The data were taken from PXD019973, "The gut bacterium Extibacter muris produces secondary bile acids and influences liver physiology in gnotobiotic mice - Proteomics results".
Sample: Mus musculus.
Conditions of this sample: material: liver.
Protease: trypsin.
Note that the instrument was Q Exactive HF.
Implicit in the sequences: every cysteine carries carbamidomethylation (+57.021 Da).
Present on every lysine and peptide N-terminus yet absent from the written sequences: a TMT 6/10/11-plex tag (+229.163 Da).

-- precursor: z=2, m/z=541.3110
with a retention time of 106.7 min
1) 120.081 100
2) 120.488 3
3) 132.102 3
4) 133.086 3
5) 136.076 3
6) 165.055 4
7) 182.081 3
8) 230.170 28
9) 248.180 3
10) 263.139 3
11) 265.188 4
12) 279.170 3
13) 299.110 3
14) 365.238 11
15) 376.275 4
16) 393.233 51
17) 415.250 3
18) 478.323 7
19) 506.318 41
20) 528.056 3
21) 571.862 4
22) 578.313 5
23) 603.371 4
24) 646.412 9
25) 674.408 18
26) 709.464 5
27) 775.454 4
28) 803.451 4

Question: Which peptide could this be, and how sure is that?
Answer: YLPAEFL 99%

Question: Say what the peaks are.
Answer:
m/z 120.081: imm F
m/z 132.102: y1
m/z 136.076: imm Y
m/z 230.170: whole tag
m/z 279.170: y2
m/z 365.238: a1
m/z 393.233: b1
m/z 478.323: a2
m/z 506.318: b2
m/z 603.371: b3
m/z 646.412: a4
m/z 674.408: b4
m/z 775.454: a5
m/z 803.451: b5

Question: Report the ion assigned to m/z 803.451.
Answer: The peak at m/z 803.451 is assigned to b5, which represents the first 5 residues (YLPAE), charge 1+.

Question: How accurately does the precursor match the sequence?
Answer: Theory gives m/z 541.3102; the error is then +1.5 ppm.